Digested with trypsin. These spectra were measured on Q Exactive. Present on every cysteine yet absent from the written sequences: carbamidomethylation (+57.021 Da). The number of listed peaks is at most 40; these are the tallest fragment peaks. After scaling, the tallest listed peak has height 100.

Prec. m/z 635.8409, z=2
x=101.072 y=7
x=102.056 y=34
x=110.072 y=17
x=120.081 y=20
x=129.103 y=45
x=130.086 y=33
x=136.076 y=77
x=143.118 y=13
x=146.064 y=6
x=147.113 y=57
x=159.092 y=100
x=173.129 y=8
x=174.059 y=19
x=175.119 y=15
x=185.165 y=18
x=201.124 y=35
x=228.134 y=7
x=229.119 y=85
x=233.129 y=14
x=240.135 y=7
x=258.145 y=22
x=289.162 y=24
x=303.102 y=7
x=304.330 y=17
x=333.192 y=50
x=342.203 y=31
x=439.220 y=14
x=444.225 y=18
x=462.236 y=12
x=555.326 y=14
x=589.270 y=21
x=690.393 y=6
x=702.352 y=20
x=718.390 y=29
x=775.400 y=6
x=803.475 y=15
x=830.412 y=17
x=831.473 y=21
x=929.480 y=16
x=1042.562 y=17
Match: VELVQLANDNR, probability 0.99
Elemental formula: C53H91N17O19
Precursor error: -0.4 ppm
Explained intensity: 32%
Order not fixed by the main ion series: V1-E2, A7-D9
Fragment ions:
x=101.072 y=7 (immonium Q)
x=102.056 y=34 (immonium E)
x=110.072 y=17 (?)
x=120.081 y=20 (?)
x=129.103 y=45 (?)
x=130.086 y=33 (?)
x=136.076 y=77 (?)
x=143.118 y=13 (?)
x=146.064 y=6 (?)
x=147.113 y=57 (?)
x=159.092 y=100 (?)
x=173.129 y=8 (?)
x=174.059 y=19 (?)
x=175.119 y=15 (y1)
x=185.165 y=18 (?)
x=201.124 y=35 (a2)
x=228.134 y=7 (?)
x=229.119 y=85 (b2)
x=233.129 y=14 (?)
x=240.135 y=7 (?)
x=258.145 y=22 (?)
x=289.162 y=24 (y2)
x=303.102 y=7 (?)
x=304.330 y=17 (?)
x=333.192 y=50 (?)
x=342.203 y=31 (b3)
x=439.220 y=14 (?)
x=444.225 y=18 (?)
x=462.236 y=12 (?)
x=555.326 y=14 (?)
x=589.270 y=21 (y5)
x=690.393 y=6 (?)
x=702.352 y=20 (y6)
x=718.390 y=29 (?)
x=775.400 y=6 (?)
x=803.475 y=15 (?)
x=830.412 y=17 (y7)
x=831.473 y=21 (?)
x=929.480 y=16 (y8)
x=1042.562 y=17 (y9)